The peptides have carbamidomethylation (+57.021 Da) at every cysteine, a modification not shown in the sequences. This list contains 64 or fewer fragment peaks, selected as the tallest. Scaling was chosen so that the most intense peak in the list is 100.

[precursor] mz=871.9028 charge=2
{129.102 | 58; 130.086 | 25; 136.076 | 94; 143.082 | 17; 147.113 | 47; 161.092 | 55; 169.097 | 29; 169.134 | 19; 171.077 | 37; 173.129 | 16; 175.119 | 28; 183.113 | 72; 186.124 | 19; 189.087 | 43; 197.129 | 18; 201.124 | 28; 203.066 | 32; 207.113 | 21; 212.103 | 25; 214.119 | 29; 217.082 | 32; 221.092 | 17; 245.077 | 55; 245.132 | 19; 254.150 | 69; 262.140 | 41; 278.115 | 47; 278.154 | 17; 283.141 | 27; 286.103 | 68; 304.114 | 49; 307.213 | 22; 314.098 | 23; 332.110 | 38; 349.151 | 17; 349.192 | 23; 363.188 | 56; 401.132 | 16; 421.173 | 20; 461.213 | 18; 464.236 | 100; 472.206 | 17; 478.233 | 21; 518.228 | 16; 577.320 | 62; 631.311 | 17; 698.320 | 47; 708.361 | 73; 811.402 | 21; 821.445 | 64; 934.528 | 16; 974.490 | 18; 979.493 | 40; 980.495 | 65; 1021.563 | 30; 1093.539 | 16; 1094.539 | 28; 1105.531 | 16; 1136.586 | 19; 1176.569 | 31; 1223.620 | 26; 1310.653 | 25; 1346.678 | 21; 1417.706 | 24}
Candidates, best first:
* TSDESSDSIIMLTTDK 99%
Elemental formula: C70H119N17O32S | Precursor error: -1.0 ppm | Explained intensity: 43% | Protein match: Alpha-2-macroglobulin family protein (TDE_2137, Q73KT0) | Precursor neutral mass: 1741.791 Da | Order not shown by the fragments: T1-S2
Annotation: 129.10 y1-H2O, 130.09 y1-NH3, 147.11 y1, 161.09 a2, 171.08 b2-H2O, 189.09 b2, 262.14 y2, 286.10 b3-H2O, 304.11 b3, 314.10 SDE-H2O internal, 332.11 SDE internal, 363.19 y3, 464.24 y4, 577.32 y5, 708.36 y6, 821.45 y7, 934.53 y8, 1021.56 y9, 1136.59 y10, 1223.62 y11, 1310.65 y12
Further peaks fit a co-eluting peptide: ISAYNVNPAIGYEAMK, 2+, precursor 870.93. Ions: 201.12 b2, 278.15 y2, 349.19 y3, 478.23 y4, 698.32 y6, 811.40 y7, 979.49 y9, 1093.54 y10

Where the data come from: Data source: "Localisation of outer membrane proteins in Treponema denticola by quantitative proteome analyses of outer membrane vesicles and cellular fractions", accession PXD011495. In terms of species, the sample is from Treponema denticola ATCC 35405. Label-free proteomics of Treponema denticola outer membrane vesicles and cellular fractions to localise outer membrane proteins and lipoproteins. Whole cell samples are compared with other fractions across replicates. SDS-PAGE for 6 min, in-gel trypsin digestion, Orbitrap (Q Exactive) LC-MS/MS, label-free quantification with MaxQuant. Conditions of this sample: strain: ATCC 35405. The protease used was trypsin. Fragmentation by HCD; spectra measured on Q Exactive.